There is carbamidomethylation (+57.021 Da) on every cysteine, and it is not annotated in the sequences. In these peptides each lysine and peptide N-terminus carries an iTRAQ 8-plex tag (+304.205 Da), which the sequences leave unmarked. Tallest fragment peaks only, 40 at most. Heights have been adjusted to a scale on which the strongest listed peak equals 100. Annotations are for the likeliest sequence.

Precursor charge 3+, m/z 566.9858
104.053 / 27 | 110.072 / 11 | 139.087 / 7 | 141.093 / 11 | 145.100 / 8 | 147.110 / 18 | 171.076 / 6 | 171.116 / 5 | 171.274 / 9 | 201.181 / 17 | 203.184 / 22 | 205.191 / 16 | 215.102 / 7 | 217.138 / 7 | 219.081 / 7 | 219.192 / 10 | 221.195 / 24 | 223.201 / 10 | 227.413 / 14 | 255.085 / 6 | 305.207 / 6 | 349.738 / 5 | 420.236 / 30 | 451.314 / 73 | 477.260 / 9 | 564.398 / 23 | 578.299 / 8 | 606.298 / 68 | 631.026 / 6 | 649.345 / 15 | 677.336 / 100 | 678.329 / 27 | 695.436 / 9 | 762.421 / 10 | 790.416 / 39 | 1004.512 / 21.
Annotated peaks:
| m/z | ion |
|---|---|
| 451.314 | y1 |
| 564.398 | y2 |
| 695.436 | y3 |
| 420.236 | b1 |
| 477.260 | b2 |
| 606.298 | b3 |
| 677.336 | b4 |
| 790.416 | b5 |
| 1004.512 | b7 |
| 578.299 | a3 |
| 649.345 | a4 |
| 762.421 | a5 |
| 215.102 | internal VD |
| 104.053 | immonium M |
| 305.207 | whole tag |
Peptide: DGEALVDMLK
ID confidence: 99%
Modifications: only the fixed ones; Elemental formula: C60[13C]14H127N17[15N]2O23S; Precursor error: -7.5 ppm; Matched intensity: 64%; Backbone bonds with an ion: 8 of 9; Protein match: Apolipoprotein B (APOB, A0A452EWI1); Location: 1068-1077; Precursor neutral mass: 1697.936 Da; Order taken from the database: V6-D7

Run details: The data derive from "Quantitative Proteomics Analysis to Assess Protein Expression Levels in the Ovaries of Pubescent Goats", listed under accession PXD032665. Source species: Capra hircus. Sample details: strain: Anhui white goat; material: ovary; itraq mix: prepubertal and pubertal ovaries. Enzyme used for proteolysis: trypsin. Tandem mass spectra were obtained on Q Exactive HF.